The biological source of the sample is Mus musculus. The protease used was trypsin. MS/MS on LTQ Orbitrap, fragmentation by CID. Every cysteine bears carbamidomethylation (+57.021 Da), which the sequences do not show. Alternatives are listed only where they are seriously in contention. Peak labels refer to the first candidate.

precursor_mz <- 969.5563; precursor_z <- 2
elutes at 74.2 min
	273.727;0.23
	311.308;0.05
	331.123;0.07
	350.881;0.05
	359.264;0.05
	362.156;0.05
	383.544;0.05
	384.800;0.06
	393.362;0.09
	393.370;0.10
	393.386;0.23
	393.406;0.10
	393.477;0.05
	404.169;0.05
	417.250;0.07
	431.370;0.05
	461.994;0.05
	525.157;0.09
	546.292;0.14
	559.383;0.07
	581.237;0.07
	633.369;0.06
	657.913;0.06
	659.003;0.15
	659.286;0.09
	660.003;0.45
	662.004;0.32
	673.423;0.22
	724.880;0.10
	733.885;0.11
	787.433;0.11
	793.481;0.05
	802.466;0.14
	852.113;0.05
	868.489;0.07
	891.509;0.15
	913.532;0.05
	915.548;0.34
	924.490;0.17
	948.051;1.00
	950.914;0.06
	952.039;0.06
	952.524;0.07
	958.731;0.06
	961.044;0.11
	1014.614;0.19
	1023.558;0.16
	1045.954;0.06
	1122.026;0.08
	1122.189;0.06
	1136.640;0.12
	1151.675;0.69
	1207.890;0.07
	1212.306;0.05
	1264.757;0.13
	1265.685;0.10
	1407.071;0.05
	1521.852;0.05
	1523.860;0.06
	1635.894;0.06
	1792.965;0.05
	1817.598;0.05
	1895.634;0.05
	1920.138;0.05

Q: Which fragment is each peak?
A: 359.264 -> y3 +VLK, 559.383 -> y5 +SL, 673.423 -> y6 +N, 802.466 -> y7 +E, 915.548 -> y8 +L, 1014.614 -> y9 +V, 1151.675 -> y10 +H, 1264.757 -> y11 +I, 1521.852 -> y13 +EQ, 891.509 -> y15(2+) +FL, 417.250 -> b3 +[Carbamyl]-LFL, 546.292 -> b4 +E, 787.433 -> b6 +QI, 924.490 -> b7 +H, 1023.558 -> b8 +V, 1136.640 -> b9 +L, 1265.685 -> b10 +E, 733.885 -> b12(2+) +NS, 724.880 -> b12-18(2+), 961.044 -> prec-17(2+), 331.123 -> internal ENS

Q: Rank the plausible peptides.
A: [Carbamyl]-LFLEQIHVLENSLVLK - high

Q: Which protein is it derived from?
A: Major urinary protein 11 (Mup11, P04938), residues 59 to 74 (shared; other genes: 10).

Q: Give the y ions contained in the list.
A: y3, y5, y6, y7, y8, y9, y10, y11, y13 and y15.